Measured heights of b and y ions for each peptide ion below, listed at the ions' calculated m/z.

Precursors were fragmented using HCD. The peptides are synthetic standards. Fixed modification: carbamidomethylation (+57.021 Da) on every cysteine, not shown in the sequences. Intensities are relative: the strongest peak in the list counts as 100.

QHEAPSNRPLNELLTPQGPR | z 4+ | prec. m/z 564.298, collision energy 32
175.1190 7 y1
266.1248 8 b2
272.1717 2 y2
277.6559 36 y5²⁺
328.1797 8 y6²⁺
329.1932 14 y3
395.1674 5 b3
457.2518 14 y4
466.2045 3 b4
496.2514 2 b13³⁺
554.3045 100 y5
622.8102 9 b11²⁺
655.3522 36 y6
687.3315 34 b12²⁺
743.8735 21 b13²⁺
768.4363 25 y7
800.4155 7 b14²⁺

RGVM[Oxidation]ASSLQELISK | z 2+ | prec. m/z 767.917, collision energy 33
147.1128 32 y1
234.1448 100 y2
313.1983 2 b3
347.2289 31 y3
353.1711 3 b7²⁺
409.7131 9 b8²⁺
460.2337 5 b4
460.3130 15 y4
473.7424 21 b9²⁺
531.2708 4 b5
538.2637 56 b10²⁺
589.3555 5 y5
594.8057 9 b11²⁺
618.3028 7 b6
651.3477 2 b12²⁺
694.8638 2 b13²⁺
705.3348 18 b7
818.4189 32 b8
946.4775 20 b9
1075.5200 69 b10
1188.6041 42 b11
1301.6882 21 b12
1388.7202 6 b13

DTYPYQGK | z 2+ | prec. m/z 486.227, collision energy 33
147.1128 6 y1
204.1343 7 y2
217.0819 21 b2
248.1317 1 y4²⁺
296.6581 19 y5²⁺
332.1928 19 y3
378.1898 12 y6²⁺
380.1452 1 b3
495.2562 16 y4
592.3090 100 y5
755.3723 21 y6

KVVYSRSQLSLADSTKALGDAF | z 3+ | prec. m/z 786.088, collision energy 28
166.0863 100 y1
228.1707 15 b2
237.1234 18 y2
327.2391 9 b3
474.7667 7 b8²⁺
522.2559 8 y5
531.3087 9 b9²⁺
574.8248 27 b10²⁺
593.2930 5 y6
631.3668 26 b11²⁺
666.8853 18 b12²⁺
724.3988 15 b13²⁺
818.4387 7 b15²⁺
822.4356 6 y8
882.4861 11 b16²⁺
909.4677 24 y9
918.0047 16 b17²⁺
933.9814 9 y18²⁺
1015.5131 23 y19²⁺
1024.4945 19 y10
1060.5709 11 b20²⁺
1065.0472 70 y20²⁺
1095.5317 28 y11
1096.0895 19 b21²⁺
1114.5815 29 y21²⁺
1208.6157 8 y12

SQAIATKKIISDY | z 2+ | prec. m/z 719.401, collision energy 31
182.0812 19 y1
216.0979 90 b2
287.1350 100 b3
297.1081 13 y2
384.1401 9 y3
400.2191 10 b4
414.7505 1 b8²⁺
471.2562 2 b5
484.2766 1 y8²⁺
497.2242 3 y4
519.7951 4 y9²⁺
527.8346 3 b10²⁺
571.3506 2 b11²⁺
572.3038 2 b6
576.3372 7 y10²⁺
610.3083 1 y5
611.8557 13 y11²⁺
628.8641 15 b12²⁺
675.8850 2 y12²⁺
700.3988 1 b7
738.4033 9 y6
828.4938 6 b8
866.4982 6 y7
941.5778 9 b9
967.5459 11 y8
1038.5830 22 y9
1054.6619 8 b10
1141.6940 1 b11
1151.6670 8 y10
1222.7042 11 y11
1256.7208 1 b12

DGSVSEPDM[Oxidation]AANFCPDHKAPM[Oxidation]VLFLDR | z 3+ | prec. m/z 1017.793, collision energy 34
173.0557 28 b2
175.1190 91 y1
260.0877 100 b3
359.1561 15 b4
403.2299 9 y3
446.1881 15 b5
550.2984 21 y4
663.3824 17 y5
671.8687 21 y11²⁺
762.4509 15 y6
777.9085 10 y13²⁺
1006.5390 58 y8
1023.9980 18 y17²⁺
1059.5166 17 y18²⁺
1077.5762 37 y9
1205.6711 18 y10
1239.0741 17 y21²⁺
1342.7300 26 y11
1554.8097 25 y13